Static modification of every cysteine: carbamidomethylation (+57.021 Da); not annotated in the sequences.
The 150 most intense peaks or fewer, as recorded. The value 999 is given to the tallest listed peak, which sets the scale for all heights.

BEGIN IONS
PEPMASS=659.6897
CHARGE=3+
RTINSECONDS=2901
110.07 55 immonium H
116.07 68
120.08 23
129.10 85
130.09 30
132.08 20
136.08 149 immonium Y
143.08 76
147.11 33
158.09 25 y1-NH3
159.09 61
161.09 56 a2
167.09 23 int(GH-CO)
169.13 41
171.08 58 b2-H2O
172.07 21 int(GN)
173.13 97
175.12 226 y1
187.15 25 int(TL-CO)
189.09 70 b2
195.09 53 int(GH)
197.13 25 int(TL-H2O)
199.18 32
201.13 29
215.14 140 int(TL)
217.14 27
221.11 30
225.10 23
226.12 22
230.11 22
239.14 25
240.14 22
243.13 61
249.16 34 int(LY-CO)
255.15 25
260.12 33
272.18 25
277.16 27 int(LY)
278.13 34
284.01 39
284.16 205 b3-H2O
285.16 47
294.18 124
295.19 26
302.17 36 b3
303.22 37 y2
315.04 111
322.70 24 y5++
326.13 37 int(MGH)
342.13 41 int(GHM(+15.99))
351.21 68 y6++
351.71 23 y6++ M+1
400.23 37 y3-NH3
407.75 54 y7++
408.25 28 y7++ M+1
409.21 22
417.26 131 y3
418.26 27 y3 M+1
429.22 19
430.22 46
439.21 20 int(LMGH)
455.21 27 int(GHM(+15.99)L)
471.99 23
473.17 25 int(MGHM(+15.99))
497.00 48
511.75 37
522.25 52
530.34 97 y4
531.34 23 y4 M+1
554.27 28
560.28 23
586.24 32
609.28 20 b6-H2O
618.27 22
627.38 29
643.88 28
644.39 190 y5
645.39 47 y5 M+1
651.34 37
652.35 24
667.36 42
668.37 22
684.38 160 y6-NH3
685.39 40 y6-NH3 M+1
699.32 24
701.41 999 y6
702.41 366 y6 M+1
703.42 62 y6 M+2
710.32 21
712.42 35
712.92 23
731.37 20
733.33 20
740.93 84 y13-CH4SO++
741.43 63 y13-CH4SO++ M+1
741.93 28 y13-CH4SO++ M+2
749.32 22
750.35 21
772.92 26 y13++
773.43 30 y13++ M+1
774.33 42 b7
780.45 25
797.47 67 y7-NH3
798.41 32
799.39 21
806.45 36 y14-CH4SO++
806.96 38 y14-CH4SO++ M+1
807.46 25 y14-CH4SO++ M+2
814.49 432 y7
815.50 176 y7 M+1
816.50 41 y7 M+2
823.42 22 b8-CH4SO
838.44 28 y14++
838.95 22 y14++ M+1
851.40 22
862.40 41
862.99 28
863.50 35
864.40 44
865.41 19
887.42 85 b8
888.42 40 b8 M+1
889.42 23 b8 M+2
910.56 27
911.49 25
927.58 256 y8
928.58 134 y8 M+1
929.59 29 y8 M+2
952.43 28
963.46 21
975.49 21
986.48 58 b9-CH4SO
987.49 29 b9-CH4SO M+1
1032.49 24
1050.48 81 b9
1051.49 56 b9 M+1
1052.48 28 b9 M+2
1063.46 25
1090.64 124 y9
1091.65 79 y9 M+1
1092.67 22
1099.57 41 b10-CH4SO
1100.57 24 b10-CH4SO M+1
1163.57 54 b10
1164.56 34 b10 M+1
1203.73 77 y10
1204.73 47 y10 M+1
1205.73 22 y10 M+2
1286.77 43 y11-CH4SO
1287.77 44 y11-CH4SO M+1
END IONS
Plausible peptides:
* STLMGHM(+15.99)LYLLGNINKR	0.90
* STLM(+15.99)GHMLYLLGNINKR	0.05
Molecular formula: C86H145N25O24S2
Backbone bonds with an ion: 13 of 16
Protein match: HBS1-like protein (HBS1L, Q9Y450)
Protein positions: 274-290
Protein's organism: Homo sapiens
Stretches of unproven order: S1-T2, G5-M7

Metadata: Sample origin: Homo sapiens. Digestion protease: trypsin. Fragmentation was done with HCD.